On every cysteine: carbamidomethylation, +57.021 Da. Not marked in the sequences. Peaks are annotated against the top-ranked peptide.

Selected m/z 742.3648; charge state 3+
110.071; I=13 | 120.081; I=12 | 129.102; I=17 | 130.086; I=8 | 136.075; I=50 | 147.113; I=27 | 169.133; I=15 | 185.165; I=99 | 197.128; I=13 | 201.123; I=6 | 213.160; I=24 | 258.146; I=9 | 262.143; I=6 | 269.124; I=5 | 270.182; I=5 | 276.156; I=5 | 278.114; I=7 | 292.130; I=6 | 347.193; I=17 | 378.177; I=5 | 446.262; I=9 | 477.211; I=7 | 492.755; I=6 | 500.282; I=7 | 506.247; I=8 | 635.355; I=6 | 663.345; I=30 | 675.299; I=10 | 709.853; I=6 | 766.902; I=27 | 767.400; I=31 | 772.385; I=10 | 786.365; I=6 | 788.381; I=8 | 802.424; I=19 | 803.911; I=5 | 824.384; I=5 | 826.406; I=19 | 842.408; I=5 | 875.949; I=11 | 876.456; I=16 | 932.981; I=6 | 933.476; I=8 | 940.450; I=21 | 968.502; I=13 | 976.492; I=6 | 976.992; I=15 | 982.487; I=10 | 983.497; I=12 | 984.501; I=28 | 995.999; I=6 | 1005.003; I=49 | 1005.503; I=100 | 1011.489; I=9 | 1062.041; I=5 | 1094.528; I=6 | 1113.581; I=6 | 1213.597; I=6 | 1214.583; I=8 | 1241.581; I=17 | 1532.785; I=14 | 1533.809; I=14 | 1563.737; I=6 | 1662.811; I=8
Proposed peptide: none found
Neutral mass: 2224.073 Da

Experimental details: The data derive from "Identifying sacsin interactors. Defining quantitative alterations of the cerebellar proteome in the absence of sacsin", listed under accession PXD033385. Species in the dataset: Homo sapiens and Mus musculus. Recorded for this sample: strain: C57BL/6; material: cerebellum; genotype: wild type; extract: whole tissue lysate (8 M urea); method: Orbitrap Exploris 480. Digestion protease: trypsin. Fragmentation was done with HCD.